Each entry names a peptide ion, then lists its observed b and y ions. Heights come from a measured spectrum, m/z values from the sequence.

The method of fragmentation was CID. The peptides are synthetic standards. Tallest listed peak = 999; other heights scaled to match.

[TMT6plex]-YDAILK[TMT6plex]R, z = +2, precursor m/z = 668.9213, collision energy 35
379.776	10	y4 2+
393.234	110	b1
415.295	929	y5 2+
472.808	110	y6 2+
508.260	999	b2
532.377	50	y2
579.298	140	b3
581.865	300	b6 2+
645.461	100	y3
692.382	120	b4
758.545	80	y4
805.466	60	b5
829.582	839	y5
944.609	170	y6
1162.724	270	b6

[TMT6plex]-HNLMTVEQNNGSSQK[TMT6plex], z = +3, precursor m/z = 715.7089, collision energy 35
297.682	54	b3 2+
363.202	36	b4 2+
367.229	36	b1
376.276	500	y1
413.726	125	b5 2+
425.235	71	y6 2+
463.260	89	b6 2+
481.272	54	b2
482.256	89	y7 2+
504.334	428	y2
527.781	339	b7 2+
546.286	161	y8 2+
591.366	999	y3
594.356	143	b3
610.807	125	y9 2+
648.832	642	b9 2+
660.341	125	y10 2+
678.398	339	y4
705.854	714	b10 2+
725.397	250	b4
734.364	464	b11 2+
735.420	606	y5
776.385	36	y12 2+
777.880	571	b12 2+
821.396	250	b13 2+
826.444	143	b5
832.927	89	y13 2+
849.463	303	y6
885.426	375	b14 2+
925.513	321	b6
963.506	214	y7
1054.555	214	b7
1091.564	89	y8
1182.614	107	b8
1220.607	71	y9
1296.657	36	b9

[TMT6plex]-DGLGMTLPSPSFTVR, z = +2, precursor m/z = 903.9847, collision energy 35
345.197	240	b1
375.235	40	y3
402.219	160	b2
515.303	240	b3
522.303	20	y4
572.324	320	b4
609.336	20	y5
618.326	40	y11 2+
646.837	20	y12 2+
703.365	360	b5
706.388	170	y6
731.890	20	y14 2+
793.420	70	y7
804.412	579	b6
890.473	999	y8
917.496	559	b7
1003.557	300	y9
1014.549	30	b8
1101.581	220	b9
1104.605	380	y10
1235.645	160	y11
1285.666	40	b11
1292.667	500	y12
1405.751	70	y13
1432.734	70	b12
1462.772	380	y14
1533.782	50	b13
1632.850	110	b14

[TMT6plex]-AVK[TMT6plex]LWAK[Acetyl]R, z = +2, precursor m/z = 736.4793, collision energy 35
301.207	180	b1
345.224	90	y2
358.216	20	y5 2+
400.276	260	b2
416.262	90	y3
435.812	60	b4 2+
528.852	110	b5 2+
536.845	120	y6 2+
564.371	210	b6 2+
586.379	340	y7 2+
602.341	180	y4
649.423	619	b7 2+
715.425	999	y5
757.534	280	b3
870.618	200	b4
1056.697	180	b5
1072.683	360	y6
1127.734	130	b6
1171.751	130	y7
1297.840	420	b7